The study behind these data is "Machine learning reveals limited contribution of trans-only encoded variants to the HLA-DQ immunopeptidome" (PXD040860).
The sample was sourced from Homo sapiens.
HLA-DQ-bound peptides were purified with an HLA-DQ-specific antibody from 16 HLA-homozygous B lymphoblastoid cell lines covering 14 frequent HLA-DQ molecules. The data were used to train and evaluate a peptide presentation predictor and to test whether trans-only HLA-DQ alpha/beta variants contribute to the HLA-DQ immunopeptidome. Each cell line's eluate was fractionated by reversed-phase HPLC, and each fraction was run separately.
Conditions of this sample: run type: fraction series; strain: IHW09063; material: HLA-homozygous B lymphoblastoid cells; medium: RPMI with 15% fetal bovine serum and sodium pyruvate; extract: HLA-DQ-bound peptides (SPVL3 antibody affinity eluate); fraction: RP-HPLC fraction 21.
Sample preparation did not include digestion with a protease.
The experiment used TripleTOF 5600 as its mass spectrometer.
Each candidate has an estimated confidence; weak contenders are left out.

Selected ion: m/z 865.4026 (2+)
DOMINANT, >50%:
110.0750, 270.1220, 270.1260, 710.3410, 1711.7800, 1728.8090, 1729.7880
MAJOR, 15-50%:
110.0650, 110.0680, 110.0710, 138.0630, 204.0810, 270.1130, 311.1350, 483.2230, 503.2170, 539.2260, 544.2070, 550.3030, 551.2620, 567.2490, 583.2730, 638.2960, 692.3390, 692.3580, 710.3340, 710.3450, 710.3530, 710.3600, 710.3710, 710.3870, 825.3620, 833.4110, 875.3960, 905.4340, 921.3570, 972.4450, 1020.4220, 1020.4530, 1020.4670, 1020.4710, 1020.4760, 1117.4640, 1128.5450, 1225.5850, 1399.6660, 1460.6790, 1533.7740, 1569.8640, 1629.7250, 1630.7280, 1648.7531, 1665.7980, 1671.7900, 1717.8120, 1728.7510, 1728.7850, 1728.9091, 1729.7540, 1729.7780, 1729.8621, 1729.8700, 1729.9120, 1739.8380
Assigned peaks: 110.0710 immonium H; 270.1220 y2; 638.2960 y11^2; 692.3390 y6-H2O; 710.3450 y6; 825.3620 y7; 833.4110 precursor-CH4SO^2; 905.4340 b9; 972.4450 y8; 1020.4530 b10; 1128.5450 y10; 1460.6790 b14; 1630.7280 y15; 1729.7880 precursor
First choice: VPSGNM[Oxidation]GVFDPTEIHN (confidence 99%)
Precursor error: +7.5 ppm
Explained intensity: 24%
Bond coverage: 7 of 15
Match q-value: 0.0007
Protein's organism: Homo sapiens
Order taken from the database: P2-N5, G7-V8, P11-I14, H15-N16